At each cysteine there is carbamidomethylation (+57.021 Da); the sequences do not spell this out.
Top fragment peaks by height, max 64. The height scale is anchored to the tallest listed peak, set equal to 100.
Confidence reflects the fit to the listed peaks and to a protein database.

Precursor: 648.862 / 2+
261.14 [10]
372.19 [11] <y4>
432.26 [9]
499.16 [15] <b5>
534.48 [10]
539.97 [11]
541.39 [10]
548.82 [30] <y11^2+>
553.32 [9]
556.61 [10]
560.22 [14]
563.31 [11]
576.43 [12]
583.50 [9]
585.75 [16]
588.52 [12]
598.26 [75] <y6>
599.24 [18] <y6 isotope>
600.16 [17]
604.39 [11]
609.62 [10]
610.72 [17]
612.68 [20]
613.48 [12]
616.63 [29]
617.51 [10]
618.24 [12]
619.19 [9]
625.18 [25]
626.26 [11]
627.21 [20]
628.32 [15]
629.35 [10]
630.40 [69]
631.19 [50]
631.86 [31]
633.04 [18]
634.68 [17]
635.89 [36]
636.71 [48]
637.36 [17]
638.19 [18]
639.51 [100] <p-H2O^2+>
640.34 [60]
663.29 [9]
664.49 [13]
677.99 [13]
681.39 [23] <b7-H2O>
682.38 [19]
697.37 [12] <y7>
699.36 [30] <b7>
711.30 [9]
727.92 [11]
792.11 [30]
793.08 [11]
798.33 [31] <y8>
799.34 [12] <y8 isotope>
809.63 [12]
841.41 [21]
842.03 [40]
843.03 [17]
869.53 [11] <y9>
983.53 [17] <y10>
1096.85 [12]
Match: TVLNATVPEPAGK, 99%
Molecular formula: C57H97N15O19; Theoretical neutral mass: 1295.7085 Da; Matched intensity: 29%; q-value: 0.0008; Protein: Uncharacterized protein (KP509_27G011600, A0A8T2RDX1); Taxon: Ceratopteris richardii; Residues whose order the peaks leave open: T1-V2, P8-E9, P10-K13

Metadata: Organism: Ceratopteris richardii. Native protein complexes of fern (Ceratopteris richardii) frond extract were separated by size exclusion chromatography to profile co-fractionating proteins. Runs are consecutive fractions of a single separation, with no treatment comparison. Sample conditions: run type: fraction series; material: frond extract; extract: native extract, size exclusion chromatography. The protein sample was treated with trypsin for digestion. Measured on Orbitrap Fusion. MS2 resolution: low (0.5 m/z tolerance).